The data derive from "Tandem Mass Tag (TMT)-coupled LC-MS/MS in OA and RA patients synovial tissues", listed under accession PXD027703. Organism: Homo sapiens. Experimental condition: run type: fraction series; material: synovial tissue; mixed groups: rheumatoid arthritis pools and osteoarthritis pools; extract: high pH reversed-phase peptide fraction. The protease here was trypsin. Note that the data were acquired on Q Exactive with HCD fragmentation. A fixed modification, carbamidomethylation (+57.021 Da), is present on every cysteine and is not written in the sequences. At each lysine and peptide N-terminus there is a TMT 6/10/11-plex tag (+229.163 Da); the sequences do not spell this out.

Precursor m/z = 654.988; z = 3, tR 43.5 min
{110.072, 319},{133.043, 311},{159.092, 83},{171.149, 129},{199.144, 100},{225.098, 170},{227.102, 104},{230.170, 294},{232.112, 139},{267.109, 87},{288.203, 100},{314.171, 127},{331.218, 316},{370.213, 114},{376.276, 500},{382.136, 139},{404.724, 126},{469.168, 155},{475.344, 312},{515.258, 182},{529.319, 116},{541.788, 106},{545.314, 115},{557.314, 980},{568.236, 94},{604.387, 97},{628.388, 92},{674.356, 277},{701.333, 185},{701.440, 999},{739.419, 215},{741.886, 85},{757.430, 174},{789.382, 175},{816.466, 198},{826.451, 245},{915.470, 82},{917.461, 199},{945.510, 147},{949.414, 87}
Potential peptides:
* DSLEDCVTIWGPEGR	good, 90%
Backbone bonds with an ion: 7 of 14
Species: Homo sapiens
Assignments:
  133.04 imm. C(cam)
  159.09 imm. W
  230.17 tag ion
  515.26 y5
  545.31 b3
  674.36 b4
  701.33 y6
  789.38 b5
  915.47 y8
  949.41 b6